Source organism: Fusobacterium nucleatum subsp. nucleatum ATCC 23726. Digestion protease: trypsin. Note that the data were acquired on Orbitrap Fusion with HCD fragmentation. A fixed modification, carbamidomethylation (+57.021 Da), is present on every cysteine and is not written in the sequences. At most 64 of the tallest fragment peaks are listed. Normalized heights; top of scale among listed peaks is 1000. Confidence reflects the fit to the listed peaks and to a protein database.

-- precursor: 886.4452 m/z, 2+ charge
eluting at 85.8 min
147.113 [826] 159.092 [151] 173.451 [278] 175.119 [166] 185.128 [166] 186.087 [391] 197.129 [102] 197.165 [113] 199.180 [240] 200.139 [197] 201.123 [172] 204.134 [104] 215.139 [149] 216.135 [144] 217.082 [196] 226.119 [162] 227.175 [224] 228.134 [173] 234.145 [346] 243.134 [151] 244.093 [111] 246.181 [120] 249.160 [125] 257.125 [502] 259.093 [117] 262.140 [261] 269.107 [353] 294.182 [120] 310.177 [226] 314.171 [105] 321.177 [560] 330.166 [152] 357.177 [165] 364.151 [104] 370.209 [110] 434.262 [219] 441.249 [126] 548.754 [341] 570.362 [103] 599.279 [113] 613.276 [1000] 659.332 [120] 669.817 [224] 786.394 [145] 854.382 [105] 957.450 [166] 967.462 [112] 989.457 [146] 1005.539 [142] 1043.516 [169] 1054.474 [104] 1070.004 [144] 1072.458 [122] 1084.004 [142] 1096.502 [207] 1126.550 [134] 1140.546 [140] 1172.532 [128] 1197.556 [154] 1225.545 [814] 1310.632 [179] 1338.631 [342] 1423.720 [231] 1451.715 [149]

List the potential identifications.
{"MHWRENIEEIISSK": "firm, 99%"}

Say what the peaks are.
147.113 → y1
159.092 → imm(W)
199.180 → internal-II-CO
200.139 → internal-NI-CO
201.123 → internal-IS
215.139 → internal-IE-CO
216.135 → y2-H2O
227.175 → internal-II
228.134 → internal-NI
234.145 → y2
243.134 → internal-IE
244.093 → internal-EN
259.093 → internal-EE
269.107 → b2
321.177 → y3
357.177 → internal-ENI
434.262 → y4
548.754 → b8²⁺
613.276 → b9²⁺
669.817 → b10²⁺
854.382 → b6
967.462 → b7
1096.502 → b8
1197.556 → a9
1225.545 → b9
1310.632 → a10
1338.631 → b10
1423.720 → a11
1451.715 → b11